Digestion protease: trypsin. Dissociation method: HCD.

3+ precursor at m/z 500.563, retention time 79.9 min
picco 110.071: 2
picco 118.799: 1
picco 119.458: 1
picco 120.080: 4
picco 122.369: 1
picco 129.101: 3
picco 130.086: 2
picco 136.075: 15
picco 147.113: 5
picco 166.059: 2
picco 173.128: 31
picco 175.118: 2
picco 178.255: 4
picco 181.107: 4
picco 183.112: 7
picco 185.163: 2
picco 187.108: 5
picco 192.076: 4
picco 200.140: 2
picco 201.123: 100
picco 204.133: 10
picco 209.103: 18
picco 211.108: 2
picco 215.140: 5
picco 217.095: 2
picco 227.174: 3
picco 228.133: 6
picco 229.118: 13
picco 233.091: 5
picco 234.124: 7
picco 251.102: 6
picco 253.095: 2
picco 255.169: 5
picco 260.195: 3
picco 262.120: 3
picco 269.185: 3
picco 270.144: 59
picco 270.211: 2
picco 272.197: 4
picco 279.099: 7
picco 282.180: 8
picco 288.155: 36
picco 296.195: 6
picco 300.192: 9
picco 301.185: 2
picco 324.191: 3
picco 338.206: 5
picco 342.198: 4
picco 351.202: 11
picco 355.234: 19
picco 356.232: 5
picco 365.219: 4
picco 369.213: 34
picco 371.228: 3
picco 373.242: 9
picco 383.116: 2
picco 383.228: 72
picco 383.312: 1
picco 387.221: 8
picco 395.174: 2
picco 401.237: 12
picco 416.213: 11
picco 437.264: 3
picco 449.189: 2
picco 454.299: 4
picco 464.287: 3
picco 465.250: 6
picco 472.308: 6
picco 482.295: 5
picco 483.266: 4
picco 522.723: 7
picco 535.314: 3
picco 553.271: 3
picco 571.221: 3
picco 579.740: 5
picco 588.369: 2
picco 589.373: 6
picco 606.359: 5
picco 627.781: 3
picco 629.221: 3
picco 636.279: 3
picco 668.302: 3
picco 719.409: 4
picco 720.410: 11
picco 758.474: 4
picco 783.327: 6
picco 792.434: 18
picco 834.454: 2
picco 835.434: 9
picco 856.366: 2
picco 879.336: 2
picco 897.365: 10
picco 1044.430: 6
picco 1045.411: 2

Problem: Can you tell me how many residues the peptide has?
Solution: 13 residues long.

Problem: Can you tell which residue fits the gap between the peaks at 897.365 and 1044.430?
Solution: Delta = 147.065; match: phenylalanine (F) (residue mass 147.068).

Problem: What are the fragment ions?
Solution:
* 201.123 = a2
* 229.118 = b2
* 416.213 = y4
* 897.365 = y8
* 204.133 = y2
* 522.723 = y9++
* 1044.430 = y9
* 783.327 = y7
* 187.108 = y2-NH3
* 147.113 = y1
* 579.740 = y10++
* 120.080 = F immonium
* 342.198 = b3
* 553.271 = y5
* 636.279 = y11++
* 571.221 = y10-NH3++
* 129.101 = y1-H2O
* 324.191 = b3-H2O
* 668.302 = y6
* 627.781 = y11-NH3++
* 449.189 = y8++
* 110.071 = H immonium
* 211.108 = b2-H2O
* 130.086 = y1-NH3

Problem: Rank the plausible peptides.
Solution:
1) DLLNFNDDHPDGK - confident

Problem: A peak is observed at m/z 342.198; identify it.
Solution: m/z 342.198 corresponds to b3, i.e. the first 3 residues (DLL), charge 1+.

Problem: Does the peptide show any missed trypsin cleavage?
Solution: None.